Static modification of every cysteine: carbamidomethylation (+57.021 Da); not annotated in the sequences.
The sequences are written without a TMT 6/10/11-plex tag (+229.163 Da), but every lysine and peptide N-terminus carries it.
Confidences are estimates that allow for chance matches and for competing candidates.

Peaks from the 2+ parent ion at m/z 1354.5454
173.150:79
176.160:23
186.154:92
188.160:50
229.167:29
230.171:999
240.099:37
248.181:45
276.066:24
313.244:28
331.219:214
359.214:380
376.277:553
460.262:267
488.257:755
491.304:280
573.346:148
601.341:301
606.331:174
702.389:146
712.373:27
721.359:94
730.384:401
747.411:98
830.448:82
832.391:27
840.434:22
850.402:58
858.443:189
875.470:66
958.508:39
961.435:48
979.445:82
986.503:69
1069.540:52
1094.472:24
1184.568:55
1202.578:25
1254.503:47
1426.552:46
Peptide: EELEQQT[Phospho]DGDCDEEDDDK
Certainty: confident
Next best: n/a
Formula: C98[13C]8H165N24[15N]2O52PS | Protein's organism: Mus musculus | Neutral mass: 2707.076 Da
Peak assignments:
mz,ion
230.17,tag ion
276.07,internal-DC
331.22,a1
359.21,b1
376.28,y1
460.26,a2
488.26,b2
491.30,y2
573.35,a3
601.34,b3
606.33,y3
702.39,a4
712.37,b4-18
721.36,y4
730.38,b4
830.45,a5
832.39,y5-18
840.43,b5-18
850.40,y5
858.44,b5
958.51,a6
961.44,y6-18
979.45,y6
986.50,b6
1069.54,b7-98
1094.47,y7
1184.57,b8-98
1254.50,y8
1426.55,y10

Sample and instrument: Material from Mus musculus was analysed. Sample details: strain: C57BL/6J; material: pancreatic islets.